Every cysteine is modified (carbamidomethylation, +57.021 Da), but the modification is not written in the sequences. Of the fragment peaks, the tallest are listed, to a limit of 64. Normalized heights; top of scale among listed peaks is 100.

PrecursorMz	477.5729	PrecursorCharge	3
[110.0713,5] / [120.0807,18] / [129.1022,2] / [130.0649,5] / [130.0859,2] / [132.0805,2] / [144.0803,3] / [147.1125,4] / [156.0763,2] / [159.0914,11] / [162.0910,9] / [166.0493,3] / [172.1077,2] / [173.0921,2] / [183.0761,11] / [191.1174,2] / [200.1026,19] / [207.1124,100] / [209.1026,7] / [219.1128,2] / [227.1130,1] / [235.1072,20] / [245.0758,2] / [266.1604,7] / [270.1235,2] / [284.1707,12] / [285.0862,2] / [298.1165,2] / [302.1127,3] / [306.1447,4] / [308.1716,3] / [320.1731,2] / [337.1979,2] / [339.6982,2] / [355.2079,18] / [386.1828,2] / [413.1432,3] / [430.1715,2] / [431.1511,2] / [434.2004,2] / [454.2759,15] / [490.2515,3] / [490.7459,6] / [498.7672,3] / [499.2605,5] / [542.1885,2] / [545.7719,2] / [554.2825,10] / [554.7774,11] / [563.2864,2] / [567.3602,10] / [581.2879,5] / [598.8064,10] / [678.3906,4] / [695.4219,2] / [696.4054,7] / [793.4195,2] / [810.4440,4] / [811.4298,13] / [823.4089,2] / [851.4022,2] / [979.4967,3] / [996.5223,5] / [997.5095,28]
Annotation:
y1 +K	147.11
y2 +H	284.17
y3 +A	355.21
y4 +V	454.28
y5 +L	567.36
y6 +Q[Deamidated]	696.41
y7 +D	811.43
y8 +W	997.51
y8(2+)	499.26
y9(2+) +Q	563.29
y10(2+) +A	598.81
b2 +SF	235.11
b3 +A	306.14
b4 +Q	434.20
y1-H2O	129.10
y1-NH3	130.09
y2-H2O	266.16
y3-H2O	337.20
y7-H2O	793.42
y8-H2O	979.50
y8-H2O(2+)	490.25
y8-NH3(2+)	490.75
y9-H2O(2+)	554.28
y9-NH3(2+)	554.78
a2	207.11
int AQ-CO	172.11
int FA-CO	191.12
int AQ	200.10
int AH	209.10
int FA	219.11
int DQ[Deamidated]	245.08
int WD	302.11
int VAH	308.17
int AQW	386.18
int QWD	430.17
immonium H	110.07
immonium F	120.08
immonium W	159.09
Candidate: SFAQWDQ[Deamidated]LVAHK - 98%
PTMs: deamidation on Q7; Theoretical neutral mass: 1429.6990 Da; Precursor error: -1.5 ppm; Matched intensity: 82%; Organism: Homo sapiens; Measured neutral mass: 1429.697 Da; Residues the ladder does not order: S1-F2

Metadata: Sample origin: Homo sapiens. Proteins were subjected to digestion with trypsin. Fragment ions were generated by HCD.